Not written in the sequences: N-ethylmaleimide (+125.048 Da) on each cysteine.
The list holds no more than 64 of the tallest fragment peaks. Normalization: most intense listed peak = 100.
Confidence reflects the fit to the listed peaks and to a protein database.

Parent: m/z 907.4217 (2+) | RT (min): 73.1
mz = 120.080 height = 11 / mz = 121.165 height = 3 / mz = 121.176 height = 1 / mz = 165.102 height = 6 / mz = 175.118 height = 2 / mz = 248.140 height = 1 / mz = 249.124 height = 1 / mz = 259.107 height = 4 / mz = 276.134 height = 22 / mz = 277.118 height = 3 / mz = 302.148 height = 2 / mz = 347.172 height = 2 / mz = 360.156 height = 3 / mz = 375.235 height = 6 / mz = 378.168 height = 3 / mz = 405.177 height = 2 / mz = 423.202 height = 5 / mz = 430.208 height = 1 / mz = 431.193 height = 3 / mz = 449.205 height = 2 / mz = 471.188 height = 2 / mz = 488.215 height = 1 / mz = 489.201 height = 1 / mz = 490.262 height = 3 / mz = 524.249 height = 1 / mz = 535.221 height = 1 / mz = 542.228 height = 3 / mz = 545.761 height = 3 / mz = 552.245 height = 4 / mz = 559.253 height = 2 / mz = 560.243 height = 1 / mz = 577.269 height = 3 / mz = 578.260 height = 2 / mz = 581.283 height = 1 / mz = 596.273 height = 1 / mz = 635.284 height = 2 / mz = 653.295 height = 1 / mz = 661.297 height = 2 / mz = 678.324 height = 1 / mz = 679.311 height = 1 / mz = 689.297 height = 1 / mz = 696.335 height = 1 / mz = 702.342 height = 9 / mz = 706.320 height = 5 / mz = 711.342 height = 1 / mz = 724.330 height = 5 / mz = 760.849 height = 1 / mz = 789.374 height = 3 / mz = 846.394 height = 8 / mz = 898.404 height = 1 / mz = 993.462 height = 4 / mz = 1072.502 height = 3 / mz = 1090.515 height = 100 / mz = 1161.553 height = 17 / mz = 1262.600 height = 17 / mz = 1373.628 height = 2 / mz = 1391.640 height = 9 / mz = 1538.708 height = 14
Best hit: FQFETAPFGSPDDSLR
Posterior probability: 0.99
Calculated monoisotopic mass: 1812.8319 Da
Bonds covered: 12 of 15
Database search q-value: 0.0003
Precursor neutral mass: 1812.829 Da
Assigned peaks:
175.118 → y1
375.235 → y3
490.262 → y4
702.342 → y6
789.374 → y7
846.394 → y8
993.462 → y9
1090.515 → y10
545.761 → y10(2+)
1161.553 → y11
581.283 → y11(2+)
1262.600 → y12
1391.640 → y13
1538.708 → y14
276.134 → b2
423.202 → b3
552.245 → b4
653.295 → b5
724.330 → b6
1072.502 → y10-18
1373.628 → y13-18
760.849 → y14-18(2+)
259.107 → b2-17
535.221 → b4-17
635.284 → b5-18
706.320 → b6-18
248.140 → a2
524.249 → a4
696.335 → a6
249.124 → internal FE-28
277.118 → internal FE
302.148 → internal PFG
360.156 → internal FET-18
378.168 → internal FET
405.177 → internal QFE
449.205 → internal FETA
120.080 → Imm-F

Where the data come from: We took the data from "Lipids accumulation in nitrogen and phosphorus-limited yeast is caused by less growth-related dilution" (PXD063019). The study covers Yarrowia lipolytica and Rhodotorula toruloides. Sample details: strain: IFO0880; material: cells; method: label-free data-dependent acquisition, Orbitrap Fusion Lumos. Proteolysis: trypsin. Fragmentation mode: HCD.